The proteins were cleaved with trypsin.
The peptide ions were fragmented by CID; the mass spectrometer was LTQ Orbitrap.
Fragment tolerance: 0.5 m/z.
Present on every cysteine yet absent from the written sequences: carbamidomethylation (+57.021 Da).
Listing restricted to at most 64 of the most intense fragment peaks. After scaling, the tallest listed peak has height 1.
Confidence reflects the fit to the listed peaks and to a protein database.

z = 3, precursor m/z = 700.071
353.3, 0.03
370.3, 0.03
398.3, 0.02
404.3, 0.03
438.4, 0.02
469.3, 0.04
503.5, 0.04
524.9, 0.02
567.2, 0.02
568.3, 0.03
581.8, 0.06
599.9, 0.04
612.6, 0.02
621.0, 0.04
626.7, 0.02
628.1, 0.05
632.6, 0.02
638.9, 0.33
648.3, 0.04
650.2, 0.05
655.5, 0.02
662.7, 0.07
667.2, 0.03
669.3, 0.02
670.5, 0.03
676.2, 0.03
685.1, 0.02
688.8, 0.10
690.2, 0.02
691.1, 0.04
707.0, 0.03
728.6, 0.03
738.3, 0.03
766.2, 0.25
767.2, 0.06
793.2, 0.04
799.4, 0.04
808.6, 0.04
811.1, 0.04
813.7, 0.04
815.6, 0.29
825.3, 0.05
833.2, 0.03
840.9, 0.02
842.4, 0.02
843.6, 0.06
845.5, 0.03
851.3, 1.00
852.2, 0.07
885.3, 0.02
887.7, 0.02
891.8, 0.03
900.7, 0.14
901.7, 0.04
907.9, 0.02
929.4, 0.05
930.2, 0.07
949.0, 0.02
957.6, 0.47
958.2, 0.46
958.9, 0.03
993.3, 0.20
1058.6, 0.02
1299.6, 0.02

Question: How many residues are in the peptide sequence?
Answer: Length: 21 residues.

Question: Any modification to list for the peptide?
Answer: No, none.

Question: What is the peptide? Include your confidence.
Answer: LAGGVAVIRVGGSTEVEVKEK
Confidence: 0.99
Not ruled out: none

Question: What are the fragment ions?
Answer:
* 404.3 = y3
* 503.5 = y4
* 581.8 = y11^2
* 766.2 = y14^2
* 815.6 = y15^2
* 851.3 = y16^2
* 900.7 = y17^2
* 957.6 = y19^2
* 638.9 = y19^3
* 993.3 = y20^2
* 398.3 = b5
* 469.3 = b6
* 568.3 = b7

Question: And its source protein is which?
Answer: Chaperonin GroEL (groEL, P34939, Rhizobium leguminosarum), residues 372 to 392; the same sequence is also encoded elsewhere (other genes: 1).

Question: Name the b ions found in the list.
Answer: b5, b6 and b7.

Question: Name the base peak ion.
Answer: That's y16^2 at m/z 851.3, in other words the last 16 residues (AVIRVGGSTEVEVKEK), charge 2+.